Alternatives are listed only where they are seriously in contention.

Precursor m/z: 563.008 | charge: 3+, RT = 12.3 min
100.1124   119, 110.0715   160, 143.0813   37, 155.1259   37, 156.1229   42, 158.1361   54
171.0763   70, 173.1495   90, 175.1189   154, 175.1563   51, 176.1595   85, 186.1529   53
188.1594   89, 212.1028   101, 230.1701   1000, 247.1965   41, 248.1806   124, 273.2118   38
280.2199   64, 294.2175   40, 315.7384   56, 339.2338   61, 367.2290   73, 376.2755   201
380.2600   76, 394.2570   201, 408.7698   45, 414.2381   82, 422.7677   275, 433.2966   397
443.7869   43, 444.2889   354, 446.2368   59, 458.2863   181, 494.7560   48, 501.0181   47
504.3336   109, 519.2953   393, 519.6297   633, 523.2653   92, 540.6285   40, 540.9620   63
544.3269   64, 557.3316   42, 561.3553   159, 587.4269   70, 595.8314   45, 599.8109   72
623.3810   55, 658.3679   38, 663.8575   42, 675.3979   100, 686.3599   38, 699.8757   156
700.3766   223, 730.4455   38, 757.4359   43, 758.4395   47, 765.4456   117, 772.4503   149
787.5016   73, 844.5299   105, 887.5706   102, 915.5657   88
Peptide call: unknown
Observed mass: 1686.002 Da

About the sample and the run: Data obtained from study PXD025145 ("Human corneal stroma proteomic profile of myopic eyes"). The sample under study is from Homo sapiens. Sample conditions: run type: fraction series; material: corneal stroma tissue (surgical lenticule); clinical group: myopia; tmt channels: low myopia (3 pools) and high myopia (3 pools); fraction: fraction 8. Cleavage enzyme: trypsin. The instrument in this experiment was Q Exactive; ions were fragmented by HCD.